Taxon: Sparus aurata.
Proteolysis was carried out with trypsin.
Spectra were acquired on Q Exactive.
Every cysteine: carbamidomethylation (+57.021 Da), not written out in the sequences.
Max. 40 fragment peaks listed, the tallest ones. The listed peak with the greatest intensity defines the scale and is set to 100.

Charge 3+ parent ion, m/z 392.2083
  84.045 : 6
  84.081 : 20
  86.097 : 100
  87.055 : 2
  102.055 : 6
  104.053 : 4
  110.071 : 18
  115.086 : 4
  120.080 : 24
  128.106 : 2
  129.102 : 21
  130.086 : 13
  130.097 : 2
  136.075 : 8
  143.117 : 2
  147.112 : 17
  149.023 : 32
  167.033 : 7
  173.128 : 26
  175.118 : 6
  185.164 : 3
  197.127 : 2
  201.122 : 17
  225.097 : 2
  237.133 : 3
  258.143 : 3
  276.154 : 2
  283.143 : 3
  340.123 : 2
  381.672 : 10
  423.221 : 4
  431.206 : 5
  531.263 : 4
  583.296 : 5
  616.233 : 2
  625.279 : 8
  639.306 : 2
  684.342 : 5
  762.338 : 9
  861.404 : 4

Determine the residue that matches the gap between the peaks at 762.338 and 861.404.
Gap of 99.066 observed, consistent with residue mass 99.068 for valine (V).

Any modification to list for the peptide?
None.

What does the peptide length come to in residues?
It contains 10 residues.

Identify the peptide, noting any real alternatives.
1) ISLVHSDFEK, 99%

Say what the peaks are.
imm. L/I (86.097); a2 (173.128); imm. F (120.080); y1-H2O (129.102); imm. K-NH3 (84.081); imm. H (110.071); b2 (201.122); y1 (147.112); y1-NH3 (130.086); y6 2+ (381.672); y6 (762.338); y5 (625.279); imm. E (102.055); imm. E-H2O (84.045); y7 2+ (431.206); y9 2+ (531.263); y7 (861.404); y3 (423.221); y2-H2O (258.143); internal VH (237.133); internal HS (225.097); y2 (276.154); internal HSD (340.123)

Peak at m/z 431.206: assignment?
Ion y7 2+ is the peak at m/z 431.206: the last 7 residues (VHSDFEK), charge 2+.

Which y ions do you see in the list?
y1, y2, y3, y5, y6, y7 and y9.

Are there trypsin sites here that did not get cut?
No, none.

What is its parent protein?
Pseudouridylate synthase 7 homolog (PUS7, A0A671YT09), residues 564 to 573.